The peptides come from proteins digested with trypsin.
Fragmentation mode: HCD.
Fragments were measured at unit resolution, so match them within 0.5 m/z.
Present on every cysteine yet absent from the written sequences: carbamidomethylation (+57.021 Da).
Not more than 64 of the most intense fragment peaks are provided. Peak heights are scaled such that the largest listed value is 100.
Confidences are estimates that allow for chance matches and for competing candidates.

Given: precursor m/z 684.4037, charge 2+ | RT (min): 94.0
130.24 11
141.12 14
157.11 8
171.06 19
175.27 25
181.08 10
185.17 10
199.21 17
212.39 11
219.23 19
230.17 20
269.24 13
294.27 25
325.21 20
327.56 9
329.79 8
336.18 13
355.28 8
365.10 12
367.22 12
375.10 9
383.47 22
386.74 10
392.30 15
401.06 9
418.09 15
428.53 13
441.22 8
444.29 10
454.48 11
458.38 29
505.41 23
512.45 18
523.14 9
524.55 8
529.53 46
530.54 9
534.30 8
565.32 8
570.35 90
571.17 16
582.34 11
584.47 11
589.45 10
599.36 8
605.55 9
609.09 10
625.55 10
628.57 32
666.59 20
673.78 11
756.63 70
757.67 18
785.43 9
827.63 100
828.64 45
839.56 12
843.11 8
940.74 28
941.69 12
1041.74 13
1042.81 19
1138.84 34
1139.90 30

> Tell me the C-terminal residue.
It is arginine (R).

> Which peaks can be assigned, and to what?
y8	827.63
y7	756.63
y5	529.53
y8 iso1	828.64
y11	1138.84
y6	628.57
y11 iso1	1139.90
y4	458.38
y9	940.74
y1	175.27
y3-H2O	383.47
b3	230.17
y7 iso1	757.67
y5-NH3 or y10-H2O++	512.45
b2-H2O	141.12
y10	1041.74
y9 iso1	941.69
b9	839.56
a7	584.47
y12++	605.55
y5 iso1	530.54

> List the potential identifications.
{"ASAPTLAQVAGLIR": 0.99}